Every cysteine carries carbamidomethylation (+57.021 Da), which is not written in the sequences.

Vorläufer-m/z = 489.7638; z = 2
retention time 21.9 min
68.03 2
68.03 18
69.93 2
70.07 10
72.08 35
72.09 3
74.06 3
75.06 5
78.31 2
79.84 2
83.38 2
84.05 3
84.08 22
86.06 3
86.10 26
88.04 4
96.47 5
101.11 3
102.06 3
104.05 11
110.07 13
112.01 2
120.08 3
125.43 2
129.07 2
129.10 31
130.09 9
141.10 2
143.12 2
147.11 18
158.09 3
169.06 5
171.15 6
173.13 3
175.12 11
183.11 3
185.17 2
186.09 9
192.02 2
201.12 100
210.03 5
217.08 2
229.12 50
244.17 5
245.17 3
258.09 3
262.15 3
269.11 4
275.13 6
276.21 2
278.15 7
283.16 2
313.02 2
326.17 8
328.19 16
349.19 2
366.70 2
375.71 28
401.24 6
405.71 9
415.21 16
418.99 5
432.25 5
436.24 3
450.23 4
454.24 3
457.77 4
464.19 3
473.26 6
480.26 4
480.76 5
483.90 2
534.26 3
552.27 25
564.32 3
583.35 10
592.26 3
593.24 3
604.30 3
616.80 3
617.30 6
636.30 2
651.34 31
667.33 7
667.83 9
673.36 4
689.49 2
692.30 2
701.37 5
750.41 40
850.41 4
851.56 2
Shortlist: {"DIVVHHMK": "firm, 99%"}
Mods: none
Molecular formula: C43H71N13O11S
Theoretical neutral mass: 977.5117 Da
Neutral mass: 977.513 Da
Order not shown by the fragments: none
Annotated peaks: a2 at 201.12, b2 at 229.12, y6 at 750.41, immonium V at 72.08, y5 at 651.34, y1-18 at 129.10, y6^2 at 375.71, immonium L/I at 86.10, y4 at 552.27, immonium K-17 at 84.08, y1 at 147.11, b3 at 328.19, y3 at 415.21, immonium H at 110.07, immonium M at 104.05, y1-17 at 130.09, y5^2 at 326.17, y2 at 278.15, internal HH at 275.13, internal VVHH at 473.26, y7^2 at 432.25, b6 at 701.37, precursor-18^2 at 480.76, a1 at 88.04, internal HM at 269.11, b5 at 564.32, immonium K at 101.11, y4-18 at 534.26

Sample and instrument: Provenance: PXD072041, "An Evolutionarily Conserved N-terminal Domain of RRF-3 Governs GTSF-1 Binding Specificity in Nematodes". The study's record names Caenorhabditis briggsae and Pristionchus pacificus. Recorded for this sample: material: whole animals (gravid adults); genotype: wild type; treatment: IgG control (rabbit IgG); time: adult; extract: immunoprecipitation. The sample was digested using trypsin. Fragment spectra were generated by HCD and measured on Q Exactive Plus.